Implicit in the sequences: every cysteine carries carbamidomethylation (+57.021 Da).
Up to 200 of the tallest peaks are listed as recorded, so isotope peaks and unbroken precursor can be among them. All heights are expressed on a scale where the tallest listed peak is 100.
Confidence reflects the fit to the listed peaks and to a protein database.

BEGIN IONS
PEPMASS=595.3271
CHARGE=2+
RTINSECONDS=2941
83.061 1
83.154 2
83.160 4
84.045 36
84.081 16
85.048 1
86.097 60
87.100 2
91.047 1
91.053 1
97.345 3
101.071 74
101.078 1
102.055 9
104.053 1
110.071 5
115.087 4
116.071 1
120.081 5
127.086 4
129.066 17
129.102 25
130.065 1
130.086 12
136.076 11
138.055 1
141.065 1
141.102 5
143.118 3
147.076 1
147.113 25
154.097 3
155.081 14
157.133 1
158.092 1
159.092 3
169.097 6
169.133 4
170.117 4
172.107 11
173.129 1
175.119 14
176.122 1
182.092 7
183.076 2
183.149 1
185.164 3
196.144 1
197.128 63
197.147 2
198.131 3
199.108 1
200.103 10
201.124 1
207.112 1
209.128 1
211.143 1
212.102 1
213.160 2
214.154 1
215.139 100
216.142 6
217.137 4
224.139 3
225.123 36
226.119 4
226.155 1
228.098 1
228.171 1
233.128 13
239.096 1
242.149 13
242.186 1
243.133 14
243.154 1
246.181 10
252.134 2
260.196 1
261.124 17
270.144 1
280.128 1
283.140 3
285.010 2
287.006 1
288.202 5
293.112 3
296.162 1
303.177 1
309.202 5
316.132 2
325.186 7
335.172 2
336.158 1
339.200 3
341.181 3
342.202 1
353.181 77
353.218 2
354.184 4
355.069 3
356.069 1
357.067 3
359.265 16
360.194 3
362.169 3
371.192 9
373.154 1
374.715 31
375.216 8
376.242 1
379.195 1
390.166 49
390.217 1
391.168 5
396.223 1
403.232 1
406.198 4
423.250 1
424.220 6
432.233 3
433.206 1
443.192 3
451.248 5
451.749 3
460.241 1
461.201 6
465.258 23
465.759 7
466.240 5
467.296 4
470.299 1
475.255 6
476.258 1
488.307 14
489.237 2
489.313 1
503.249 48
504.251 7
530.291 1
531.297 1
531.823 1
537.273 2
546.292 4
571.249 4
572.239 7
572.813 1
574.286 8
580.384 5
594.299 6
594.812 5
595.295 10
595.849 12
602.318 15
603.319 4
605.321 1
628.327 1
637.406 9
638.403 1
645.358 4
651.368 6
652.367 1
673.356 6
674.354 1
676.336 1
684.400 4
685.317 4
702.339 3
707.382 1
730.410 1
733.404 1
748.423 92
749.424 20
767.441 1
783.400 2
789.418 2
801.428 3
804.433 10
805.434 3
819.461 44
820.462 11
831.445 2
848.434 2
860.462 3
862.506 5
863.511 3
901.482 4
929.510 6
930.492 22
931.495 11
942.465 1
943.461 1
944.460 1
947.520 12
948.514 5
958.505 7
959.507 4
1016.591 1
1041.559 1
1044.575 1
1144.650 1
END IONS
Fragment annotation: 147.11 = y1, 246.18 = y2, 359.27 = y3, 488.31 = y4, 651.37 = y5, 748.42 = y6, 374.72 = y6^2, 819.46 = y7, 947.52 = y8, 243.13 = b2, 371.19 = b3, 702.34 = b6, 129.10 = y1-H2O, 130.09 = y1-NH3, 228.17 = y2-H2O, 470.30 = y4-H2O, 730.41 = y6-H2O, 929.51 = y8-H2O, 930.49 = y8-NH3, 465.26 = y8-H2O^2, 225.12 = b2-H2O, 353.18 = b3-H2O, 424.22 = b4-H2O, 685.32 = b6-NH3, 102.06 = a1, 215.14 = a2, 674.35 = a6, 141.10 = int(AP-CO), 169.10 = int(AP), 172.11 = int(QA-CO), 185.16 = int(LV-CO), 200.10 = int(QA), 213.16 = int(LV), 214.15 = int(IQ-CO), 233.13 = int(PY-CO), 242.15 = int(IQ), 261.12 = int(PY), 293.11 = int(YE), 342.20 = int(ELV), 390.17 = int(PYE), 406.20 = int(YEL), 461.20 = int(APYE), 503.25 = int(PYEL), 602.32 = int(PYELV), 84.05 = imm. E-H2O, 84.08 = imm. K-NH3, 86.10 = imm. L/I, 101.07 = imm. Q, 136.08 = imm. Y, 85.05 = imm. E-H2O 13C, 87.10 = imm. L/I 13C, 216.14 = a2 13C, 243.15 = int(IQ) 13C, 354.18 = b3-H2O 13C, 375.22 = y6^2 13C, 391.17 = int(PYE) 13C, 465.76 = y8-H2O^2 13C, 489.31 = y4 13C, 504.25 = int(PYEL) 13C, 603.32 = int(PYELV) 13C, 652.37 = y5 13C, 749.42 = y6 13C, 820.46 = y7 13C, 931.50 = y8-NH3 13C
Plausible peptides:
* EIQAPYELVK (prob. 0.99)
Modifications: none; Theoretical neutral mass: 1188.6390 Da; Bond coverage: 8 of 9; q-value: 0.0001; Precursor neutral mass: 1188.640 Da; Residues whose order the peaks leave open: E1-I2

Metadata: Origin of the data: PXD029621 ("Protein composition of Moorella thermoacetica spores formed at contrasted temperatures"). The sample originates from Moorella thermoacetica ATCC 39073. Conditions of this sample: strain: ATCC 39073; material: spores; treatment: sporulation at 55 °C; medium: meat liver agar; extract: total spore protein extract. Enzyme used for proteolysis: trypsin. MS/MS on Exactive Plus, fragmentation by HCD.